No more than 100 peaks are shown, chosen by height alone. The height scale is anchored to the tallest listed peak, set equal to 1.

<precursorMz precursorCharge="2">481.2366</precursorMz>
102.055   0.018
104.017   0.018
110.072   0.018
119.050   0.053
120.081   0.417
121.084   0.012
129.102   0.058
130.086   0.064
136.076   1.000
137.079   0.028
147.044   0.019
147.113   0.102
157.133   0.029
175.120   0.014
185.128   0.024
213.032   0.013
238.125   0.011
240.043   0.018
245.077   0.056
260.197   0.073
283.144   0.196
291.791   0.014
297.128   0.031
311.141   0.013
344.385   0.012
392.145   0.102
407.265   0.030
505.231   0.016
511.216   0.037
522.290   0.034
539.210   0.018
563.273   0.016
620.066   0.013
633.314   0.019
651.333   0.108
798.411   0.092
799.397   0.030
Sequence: YFEDFLK
Assignment confidence: very high
Molecular formula: C48H64N8O13; Precursor error: -0.7 ppm; Share of listed intensity explained: 86%; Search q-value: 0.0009; From protein: Uncharacterized protein YetN (yetN, O06490); Location: 203-209; Species: Bacillus subtilis
Ions assigned:
136.076,immonium Y
120.081,immonium F
283.144,a2
651.333,y5
147.113,y1
392.145,int(FED)
798.411,y6
260.197,y2
130.086,y1-NH3
129.102,y1-H2O
245.077,int(ED)
522.290,y4
407.265,y3
137.079,immonium Y isotope
633.314,y5-H2O
102.055,immonium E
505.231,int(EDFL)
311.141,b2
121.084,immonium F isotope

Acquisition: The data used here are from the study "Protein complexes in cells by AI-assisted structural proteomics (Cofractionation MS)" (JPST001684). Material from Bacillus subtilis subsp. subtilis str. 168 was analysed. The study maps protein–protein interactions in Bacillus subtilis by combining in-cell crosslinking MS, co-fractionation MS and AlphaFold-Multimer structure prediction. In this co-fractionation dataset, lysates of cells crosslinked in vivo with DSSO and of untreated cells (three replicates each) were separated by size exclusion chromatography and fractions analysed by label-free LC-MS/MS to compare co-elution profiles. Recorded for this sample: strain: 168. Proteins were digested with trypsin. The peptides were measured on Q Exactive.